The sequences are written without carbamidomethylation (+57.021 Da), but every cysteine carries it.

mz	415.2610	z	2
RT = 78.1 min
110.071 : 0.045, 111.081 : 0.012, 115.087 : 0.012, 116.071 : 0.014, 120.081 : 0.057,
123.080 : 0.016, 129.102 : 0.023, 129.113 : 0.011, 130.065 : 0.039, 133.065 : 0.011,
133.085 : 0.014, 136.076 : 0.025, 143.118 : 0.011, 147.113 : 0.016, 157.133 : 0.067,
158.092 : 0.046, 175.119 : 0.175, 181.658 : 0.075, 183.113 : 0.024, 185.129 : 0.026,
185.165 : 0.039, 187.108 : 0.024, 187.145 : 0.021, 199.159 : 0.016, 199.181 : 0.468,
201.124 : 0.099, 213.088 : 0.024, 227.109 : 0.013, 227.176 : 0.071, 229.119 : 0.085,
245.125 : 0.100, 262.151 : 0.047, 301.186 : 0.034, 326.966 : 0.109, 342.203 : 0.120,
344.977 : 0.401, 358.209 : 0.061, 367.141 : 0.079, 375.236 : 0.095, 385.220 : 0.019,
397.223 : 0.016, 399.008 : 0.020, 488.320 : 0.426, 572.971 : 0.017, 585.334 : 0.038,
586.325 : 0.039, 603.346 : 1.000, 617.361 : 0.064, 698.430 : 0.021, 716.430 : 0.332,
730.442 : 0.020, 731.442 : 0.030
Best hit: IIDLLSR
Confidence: secure, 99%
Chemical formula: C37H68N10O11
Precursor mass error: +0.7 ppm
Matched intensity: 69%
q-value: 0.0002
Protein match: Prephenate dehydrogenase (tyrA, O69721)
Neutral mass: 828.507 Da
Stretches of unproven order: none
Ions assigned: 129.113 -> imm R, 158.092 -> y1-NH3, 175.119 -> y1, 183.113 -> int LS-H2O, 199.181 -> a2, 201.124 -> int LS, 227.176 -> b2, 229.119 -> int ID, 245.125 -> y2-NH3, 262.151 -> y2, 342.203 -> b3, 358.209 -> y3-NH3, 375.236 -> y3, 488.320 -> y4, 585.334 -> y5-H2O, 586.325 -> y5-NH3, 603.346 -> y5, 716.430 -> y6

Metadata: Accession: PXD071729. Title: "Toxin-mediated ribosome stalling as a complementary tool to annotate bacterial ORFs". Sample source (organism): Mycobacterium tuberculosis H37Rv. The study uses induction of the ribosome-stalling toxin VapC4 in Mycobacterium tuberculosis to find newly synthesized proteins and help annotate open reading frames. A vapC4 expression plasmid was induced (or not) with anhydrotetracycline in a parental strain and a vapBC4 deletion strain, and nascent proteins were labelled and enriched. Digestion protease: trypsin. Instrument | Orbitrap Eclipse.